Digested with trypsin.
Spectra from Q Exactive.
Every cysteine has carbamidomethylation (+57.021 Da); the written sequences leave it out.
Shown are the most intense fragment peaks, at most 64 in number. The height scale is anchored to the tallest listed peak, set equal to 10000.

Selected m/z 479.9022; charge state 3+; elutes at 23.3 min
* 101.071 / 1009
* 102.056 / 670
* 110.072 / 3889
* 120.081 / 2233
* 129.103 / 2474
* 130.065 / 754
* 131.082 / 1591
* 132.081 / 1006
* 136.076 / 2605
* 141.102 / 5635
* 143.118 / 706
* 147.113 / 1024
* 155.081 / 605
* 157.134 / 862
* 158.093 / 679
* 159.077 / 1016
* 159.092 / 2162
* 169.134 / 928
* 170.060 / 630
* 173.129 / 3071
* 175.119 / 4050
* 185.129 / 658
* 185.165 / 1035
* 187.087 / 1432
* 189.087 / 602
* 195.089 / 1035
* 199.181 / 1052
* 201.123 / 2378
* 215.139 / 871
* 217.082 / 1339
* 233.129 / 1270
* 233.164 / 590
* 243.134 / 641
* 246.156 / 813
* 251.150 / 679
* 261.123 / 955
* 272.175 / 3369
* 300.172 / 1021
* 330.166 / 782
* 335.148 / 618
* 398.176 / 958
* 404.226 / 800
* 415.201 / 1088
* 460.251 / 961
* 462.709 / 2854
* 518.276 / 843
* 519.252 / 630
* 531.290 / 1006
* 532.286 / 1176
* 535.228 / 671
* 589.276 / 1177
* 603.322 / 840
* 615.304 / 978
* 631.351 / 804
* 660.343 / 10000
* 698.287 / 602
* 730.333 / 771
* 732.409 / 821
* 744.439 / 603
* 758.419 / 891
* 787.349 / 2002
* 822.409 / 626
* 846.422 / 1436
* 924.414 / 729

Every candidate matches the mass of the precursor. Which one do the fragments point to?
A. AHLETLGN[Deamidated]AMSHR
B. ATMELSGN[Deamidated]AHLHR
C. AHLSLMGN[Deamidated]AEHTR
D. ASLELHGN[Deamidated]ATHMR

Candidate D.

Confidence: 98%
Peak annotations: 175.12 y1, 615.30 y5, 730.33 y6, 787.35 y7, 924.41 y8, 462.71 y8 2+, 519.25 y9 2+, 159.08 b2, 158.09 y1-NH3, 131.08 a2, 330.17 SLE internal, 102.06 immonium E, 110.07 immonium H